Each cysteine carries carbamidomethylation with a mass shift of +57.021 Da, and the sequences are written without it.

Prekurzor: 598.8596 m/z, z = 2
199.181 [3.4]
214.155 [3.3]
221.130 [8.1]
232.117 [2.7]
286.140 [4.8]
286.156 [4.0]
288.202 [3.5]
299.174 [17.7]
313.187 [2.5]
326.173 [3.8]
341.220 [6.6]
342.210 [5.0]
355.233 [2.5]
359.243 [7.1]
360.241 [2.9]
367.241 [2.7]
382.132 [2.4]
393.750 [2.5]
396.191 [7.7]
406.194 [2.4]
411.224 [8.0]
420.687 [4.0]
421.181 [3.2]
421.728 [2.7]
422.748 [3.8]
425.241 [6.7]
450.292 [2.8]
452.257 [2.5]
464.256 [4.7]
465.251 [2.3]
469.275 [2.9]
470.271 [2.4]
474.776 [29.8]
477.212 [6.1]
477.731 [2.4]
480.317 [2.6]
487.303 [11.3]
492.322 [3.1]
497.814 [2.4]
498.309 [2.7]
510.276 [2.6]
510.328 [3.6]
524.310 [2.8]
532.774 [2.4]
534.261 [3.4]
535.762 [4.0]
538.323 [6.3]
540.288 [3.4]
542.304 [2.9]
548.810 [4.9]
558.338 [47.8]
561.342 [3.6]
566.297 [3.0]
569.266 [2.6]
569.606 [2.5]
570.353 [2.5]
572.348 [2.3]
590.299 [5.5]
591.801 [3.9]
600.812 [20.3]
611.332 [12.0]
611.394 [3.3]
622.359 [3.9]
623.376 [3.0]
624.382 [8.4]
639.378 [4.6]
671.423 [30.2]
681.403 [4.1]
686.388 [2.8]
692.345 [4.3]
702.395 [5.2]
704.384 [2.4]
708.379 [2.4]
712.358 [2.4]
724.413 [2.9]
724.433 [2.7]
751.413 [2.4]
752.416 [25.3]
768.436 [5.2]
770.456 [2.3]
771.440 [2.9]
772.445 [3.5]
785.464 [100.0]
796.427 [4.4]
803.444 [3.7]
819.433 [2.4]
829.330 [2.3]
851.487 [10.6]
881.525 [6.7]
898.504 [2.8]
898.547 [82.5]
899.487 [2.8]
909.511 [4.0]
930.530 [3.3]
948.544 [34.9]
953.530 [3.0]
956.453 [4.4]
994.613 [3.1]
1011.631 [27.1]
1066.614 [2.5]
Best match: GQILNLAQALR (firm)
PTMs: none
Formula: C52H93N17O15
Theoretical neutral mass: 1195.7037 Da
Mass error: +0.8 ppm
Explained intensity: 50%
Backbone bonds with an ion: 9 of 10
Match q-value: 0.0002
Measured neutral mass: 1195.705 Da
Assignments: y(2)+ (288.20), y(3)+ (359.24), y(4)+ (487.30), y(5)+ (558.34), y(6)+ (671.42), y(7)+ (785.46), y(8)+ (898.55), y(9)+ (1011.63), y(10)++ (570.35), b(3)+ (299.17), b(6)+ (639.38), b(9)+ (909.51), y(3)-NH3+ (342.21), y(4)-NH3+ (470.27), y(7)-NH3+ (768.44), y(8)-NH3+ (881.53), y(9)-NH3+ (994.61), y(9)-NH3++ (497.81), b(6)-NH3+ (622.36), internal-LAQ (313.19), internal-ILN (341.22), internal-QIL (355.23), internal-QILN (469.28)

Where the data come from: The material is from Adineta vaga. Conditions of this sample: material: whole animal soluble protein extract. Proteins were proteolysed with trypsin. Note that the instrument was timsTOF Pro.